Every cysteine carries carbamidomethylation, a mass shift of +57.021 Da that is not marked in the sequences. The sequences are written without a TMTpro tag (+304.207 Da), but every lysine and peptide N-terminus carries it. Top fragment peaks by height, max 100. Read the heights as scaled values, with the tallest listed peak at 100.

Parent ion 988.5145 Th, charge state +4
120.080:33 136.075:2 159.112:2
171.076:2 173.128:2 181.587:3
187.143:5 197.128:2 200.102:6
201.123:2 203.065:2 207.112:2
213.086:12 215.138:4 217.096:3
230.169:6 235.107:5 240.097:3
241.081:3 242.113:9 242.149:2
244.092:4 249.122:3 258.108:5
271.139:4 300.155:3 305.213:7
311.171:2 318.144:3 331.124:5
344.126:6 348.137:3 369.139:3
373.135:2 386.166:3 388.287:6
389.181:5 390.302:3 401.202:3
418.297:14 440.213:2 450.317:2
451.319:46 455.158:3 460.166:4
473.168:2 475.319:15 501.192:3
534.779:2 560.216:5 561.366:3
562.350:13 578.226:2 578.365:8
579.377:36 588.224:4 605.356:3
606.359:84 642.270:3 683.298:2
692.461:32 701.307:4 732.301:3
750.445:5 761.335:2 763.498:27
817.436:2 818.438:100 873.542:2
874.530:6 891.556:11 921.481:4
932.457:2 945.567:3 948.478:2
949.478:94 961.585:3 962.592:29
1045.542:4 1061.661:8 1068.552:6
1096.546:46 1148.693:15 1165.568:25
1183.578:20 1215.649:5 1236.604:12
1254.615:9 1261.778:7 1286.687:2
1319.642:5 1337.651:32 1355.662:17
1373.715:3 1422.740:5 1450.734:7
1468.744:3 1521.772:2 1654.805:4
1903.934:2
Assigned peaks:
451.319,y1 +K
579.377,y2 +Q
692.461,y3 +L
763.498,y4 +A
891.556,y5 +Q
962.592,y6 +A
1061.661,y7 +V
1148.693,y8 +S
1261.778,y9 +L
418.297,b1 +L
475.319,b2 +G
606.359,b3 +M
818.438,b5 +PD
949.478,b6 +M
1096.546,b7 +F
1183.578,b8 +S
1254.615,b9 +A
1355.662,b10 +T
1468.744,b11 +L
1654.805,b13 +AD
561.366,y2-18
562.350,y2-17
874.530,y5-17
945.567,y6-17
1165.568,b8-18
1236.604,b9-18
1337.651,b10-18
1450.734,b11-18
1521.772,b12-18
390.302,a1
578.365,a3
921.481,a6
1068.552,a7
173.128,SL-28 internal
187.143,TL-28 internal
197.128,TL-18 internal
200.102,AQ internal
201.123,SL internal
203.065,SD internal
207.112,FS-28 internal
213.086,PD internal
215.138,TL internal
217.096,FS-18 internal
235.107,FS internal
240.097,QE-18 internal
242.149,QL internal
244.092,DQ internal
249.122,FT internal
258.108,QE internal
271.139,AQA internal
300.155,LAD internal
331.124,SDQ internal
344.126,MPD internal
373.135,DQE internal
386.166,QEQ internal
401.202,TLAD internal
460.166,SDQE internal
501.192,DQEQ internal
578.226,PDMFS internal
120.080,imm(F)
305.213,tag ion
Peptide: LGMPDMFSATLADFTSLSDQEQLSVAQALQK
Estimated confidence: 0.99
PTMs: only the fixed ones; Molecular formula: C161[13C]14H282N38[15N]4O56S2; Monoisotopic mass: 3950.0302 Da; Precursor mass error: -0.3 ppm; Cleavages seen: 20 of 30; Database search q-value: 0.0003; Residues whose order the peaks leave open: P4-D5, A12-D13, F14-Q22

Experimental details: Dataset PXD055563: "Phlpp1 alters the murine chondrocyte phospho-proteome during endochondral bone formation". The sample comes from Mus musculus. The study asks whether the phosphatases Phlpp1 and Phlpp2 regulate endochondral ossification and how their loss changes chondrocyte signaling. Chondrocytes from wild type, Phlpp1-/-, Phlpp2-/- and Phlpp1/2 double knockout mice were profiled by TMTpro-multiplexed total and phospho-proteomics, alongside transcriptomics. Sample conditions: material: chondrocytes; extract: total protein (unenriched); fraction: 01. The proteins had been digested by trypsin. Which instrument? Orbitrap Fusion Lumos.